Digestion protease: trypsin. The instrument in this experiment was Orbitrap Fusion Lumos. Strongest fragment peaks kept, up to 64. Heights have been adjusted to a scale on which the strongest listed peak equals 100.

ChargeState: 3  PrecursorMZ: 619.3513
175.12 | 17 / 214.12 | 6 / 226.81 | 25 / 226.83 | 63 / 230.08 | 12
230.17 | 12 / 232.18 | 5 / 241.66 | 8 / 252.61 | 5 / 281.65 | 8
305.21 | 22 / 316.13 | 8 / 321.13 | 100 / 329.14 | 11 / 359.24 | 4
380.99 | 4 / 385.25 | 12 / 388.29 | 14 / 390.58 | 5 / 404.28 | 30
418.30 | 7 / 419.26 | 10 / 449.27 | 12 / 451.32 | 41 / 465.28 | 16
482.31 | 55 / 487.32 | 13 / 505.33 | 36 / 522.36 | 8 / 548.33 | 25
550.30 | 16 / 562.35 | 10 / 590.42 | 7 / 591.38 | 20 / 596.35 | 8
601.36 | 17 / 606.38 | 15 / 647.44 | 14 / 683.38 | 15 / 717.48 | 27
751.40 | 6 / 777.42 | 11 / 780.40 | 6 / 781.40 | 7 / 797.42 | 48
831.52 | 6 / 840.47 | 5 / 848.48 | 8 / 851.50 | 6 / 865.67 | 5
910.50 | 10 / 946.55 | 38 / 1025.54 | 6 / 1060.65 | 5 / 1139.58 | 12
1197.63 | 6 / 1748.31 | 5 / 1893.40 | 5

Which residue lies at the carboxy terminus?
Arginine [R].

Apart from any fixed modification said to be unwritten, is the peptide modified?
Yes. On the peptide: a TMTpro tag on the N-terminus.

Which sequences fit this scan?
1. [TMTpro]-VTLVNDINSNPPLR [90%]

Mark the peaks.
175.12	y1
241.66	y4^2
305.21	intact tag
329.14	internal-VND
385.25	y3
404.28	b1
465.28	y4-NH3
482.31	y4
487.32	b2-H2O
505.33	b2
590.42	a3
596.35	y5
683.38	y6
717.48	b4
780.40	y7-NH3
797.42	y7
831.52	b5
910.50	y8
946.55	b6
1025.54	y9
1139.58	y10